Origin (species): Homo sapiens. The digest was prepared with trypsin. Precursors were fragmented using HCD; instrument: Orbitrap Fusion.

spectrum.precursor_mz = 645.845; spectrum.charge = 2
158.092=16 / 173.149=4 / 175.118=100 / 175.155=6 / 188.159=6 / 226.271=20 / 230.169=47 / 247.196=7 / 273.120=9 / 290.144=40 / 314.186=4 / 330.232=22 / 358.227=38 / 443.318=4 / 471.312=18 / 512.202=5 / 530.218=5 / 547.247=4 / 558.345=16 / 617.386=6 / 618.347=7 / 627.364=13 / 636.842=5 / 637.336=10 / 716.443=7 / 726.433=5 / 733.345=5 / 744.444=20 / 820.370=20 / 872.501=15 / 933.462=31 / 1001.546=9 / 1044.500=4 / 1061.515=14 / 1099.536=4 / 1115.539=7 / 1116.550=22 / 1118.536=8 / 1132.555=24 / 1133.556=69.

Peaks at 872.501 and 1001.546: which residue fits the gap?
The separation is 129.045, consistent with glutamate (E) at residue mass 129.043.

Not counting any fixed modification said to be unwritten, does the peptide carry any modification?
Yes. To report: a TMT 6/10/11-plex tag on the N-terminus.

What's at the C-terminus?
That is arginine (R).

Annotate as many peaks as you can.
158.092 = y1-17 | 175.118 = y1 | 230.169 = cleaved tag | 273.120 = y2-17 | 290.144 = y2 | 330.232 = a1 | 358.227 = b1 | 443.318 = a2 | 471.312 = b2 | 530.218 = y4-17 | 547.247 = y4 | 558.345 = b3 | 627.364 = b4-18 | 636.842 = precursor-18^2+ | 637.336 = precursor-17^2+ | 716.443 = a5 | 726.433 = b5-18 | 733.345 = y6 | 744.444 = b5 | 820.370 = y7 | 872.501 = b6 | 933.462 = y8 | 1001.546 = b7 | 1099.536 = b8-17

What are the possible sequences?
- [TMT6plex]-QLSSVQEDR | 0.99

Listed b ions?
b1, b2, b3, b5, b6 and b7.

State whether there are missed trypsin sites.
The peptide contains none.

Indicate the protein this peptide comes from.
Condensin-2 complex subunit H2 (NCAPH2, Q6IBW4), residues 93 to 101.

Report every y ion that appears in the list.
y1, y2, y4, y6, y7 and y8.